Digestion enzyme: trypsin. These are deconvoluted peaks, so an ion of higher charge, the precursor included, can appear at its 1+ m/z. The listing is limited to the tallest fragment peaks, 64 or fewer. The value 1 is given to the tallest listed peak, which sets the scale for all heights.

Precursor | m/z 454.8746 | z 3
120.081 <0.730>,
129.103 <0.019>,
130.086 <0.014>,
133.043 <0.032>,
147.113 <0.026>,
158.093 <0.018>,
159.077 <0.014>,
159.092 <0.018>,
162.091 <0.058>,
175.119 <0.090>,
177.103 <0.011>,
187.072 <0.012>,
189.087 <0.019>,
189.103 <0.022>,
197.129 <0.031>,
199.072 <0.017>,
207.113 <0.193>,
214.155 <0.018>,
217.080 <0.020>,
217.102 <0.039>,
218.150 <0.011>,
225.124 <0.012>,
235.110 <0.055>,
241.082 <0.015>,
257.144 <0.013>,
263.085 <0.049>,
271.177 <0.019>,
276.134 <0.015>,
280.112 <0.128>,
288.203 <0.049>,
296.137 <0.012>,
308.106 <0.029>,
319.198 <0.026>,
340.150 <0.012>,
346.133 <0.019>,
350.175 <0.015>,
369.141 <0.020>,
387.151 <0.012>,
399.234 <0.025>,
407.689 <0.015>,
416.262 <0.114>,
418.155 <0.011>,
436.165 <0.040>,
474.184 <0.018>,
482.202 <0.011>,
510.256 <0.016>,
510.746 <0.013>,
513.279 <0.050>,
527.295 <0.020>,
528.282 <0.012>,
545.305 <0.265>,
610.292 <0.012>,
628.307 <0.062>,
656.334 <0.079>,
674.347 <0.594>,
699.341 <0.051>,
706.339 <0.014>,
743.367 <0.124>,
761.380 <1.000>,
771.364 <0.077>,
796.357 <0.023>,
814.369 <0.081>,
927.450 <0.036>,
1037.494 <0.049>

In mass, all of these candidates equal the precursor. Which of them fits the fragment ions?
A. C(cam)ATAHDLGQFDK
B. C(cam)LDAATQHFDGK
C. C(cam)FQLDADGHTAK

Best fit: C

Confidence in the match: 0.99
Labelled peaks: imm(F) = 120.081; a2+ = 280.112; y8+ = 814.369; y6+ = 628.307; y7+ = 699.341; y5+ = 513.279; y10-H2O+ = 1037.494; b3+ = 436.165; y9+ = 927.450; a1+ = 133.043; b2+ = 308.106; y3+ = 319.198; y1+ = 147.113; y8-H2O+ = 796.357; y1-H2O+ = 129.103; y8++ = 407.689; y7++ = 350.175; y1-NH3+ = 130.086; y5++ = 257.144; y6-H2O+ = 610.292; int(GHT) = 296.137; y2+ = 218.150; b3-H2O+ = 418.155